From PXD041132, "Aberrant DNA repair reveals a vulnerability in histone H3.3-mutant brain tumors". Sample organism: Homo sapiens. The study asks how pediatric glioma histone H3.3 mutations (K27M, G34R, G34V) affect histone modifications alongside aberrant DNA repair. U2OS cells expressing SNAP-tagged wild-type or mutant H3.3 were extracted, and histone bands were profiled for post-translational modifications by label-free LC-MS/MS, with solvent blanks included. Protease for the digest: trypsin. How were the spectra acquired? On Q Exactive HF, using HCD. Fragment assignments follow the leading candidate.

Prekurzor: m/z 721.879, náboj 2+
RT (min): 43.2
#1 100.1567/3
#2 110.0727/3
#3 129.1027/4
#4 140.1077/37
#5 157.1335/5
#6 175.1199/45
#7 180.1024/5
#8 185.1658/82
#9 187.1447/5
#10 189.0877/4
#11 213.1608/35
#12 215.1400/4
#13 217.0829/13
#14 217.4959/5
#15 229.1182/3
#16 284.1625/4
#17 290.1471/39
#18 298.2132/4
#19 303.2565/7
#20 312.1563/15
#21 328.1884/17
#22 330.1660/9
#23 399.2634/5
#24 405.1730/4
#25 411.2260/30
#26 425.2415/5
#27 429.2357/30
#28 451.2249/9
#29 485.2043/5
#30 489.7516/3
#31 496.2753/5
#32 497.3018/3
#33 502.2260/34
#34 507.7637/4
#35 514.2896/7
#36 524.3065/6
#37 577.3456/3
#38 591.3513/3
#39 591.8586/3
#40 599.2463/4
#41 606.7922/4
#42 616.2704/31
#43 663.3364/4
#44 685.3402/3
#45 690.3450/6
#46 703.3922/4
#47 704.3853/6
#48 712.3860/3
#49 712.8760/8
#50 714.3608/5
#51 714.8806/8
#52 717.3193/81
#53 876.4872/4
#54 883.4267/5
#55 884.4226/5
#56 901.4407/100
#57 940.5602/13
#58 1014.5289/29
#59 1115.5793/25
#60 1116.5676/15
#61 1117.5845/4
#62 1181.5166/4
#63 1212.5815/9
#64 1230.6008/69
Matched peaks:
- y1, 175.1199
- y2, 290.1471
- y3, 405.1730
- y4, 502.2260
- y5, 616.2704
- y6, 717.3193
- y7, 901.4407
- y7(2+), 451.2249
- y8, 1014.5289
- y8(2+), 507.7637
- y9, 1115.5793
- y10, 1230.6008
- b2, 213.1608
- b3, 328.1884
- b4, 429.2357
- y4-NH3, 485.2043
- y5-NH3, 599.2463
- y7-H2O, 883.4267
- y7-NH3, 884.4226
- y10-H2O, 1212.5815
- y11-H2O(2+), 663.3364
- b4-H2O, 411.2260
- b5-H2O, 524.3065
- a2, 185.1658
- parent-H2O(2+), 712.8760
- internal TI-CO, 187.1447
- internal DT-CO, 189.0877
- internal TI, 215.1400
- internal DT, 217.0829
- internal ID, 229.1182
- internal IK(prop), 298.2132
- internal IDT-H2O, 312.1563
- internal IDT, 330.1660
- internal TIK(prop), 399.2634
- internal DTIK(prop), 514.2896
Call: VIDTIK(prop)TNPDDR (prob. 90%)
Modified residues: propionylation on K6; Formula: C61H103N17O23; Theoretical neutral mass: 1441.7413 Da; Explained intensity: 81%; Precursor neutral mass: 1441.743 Da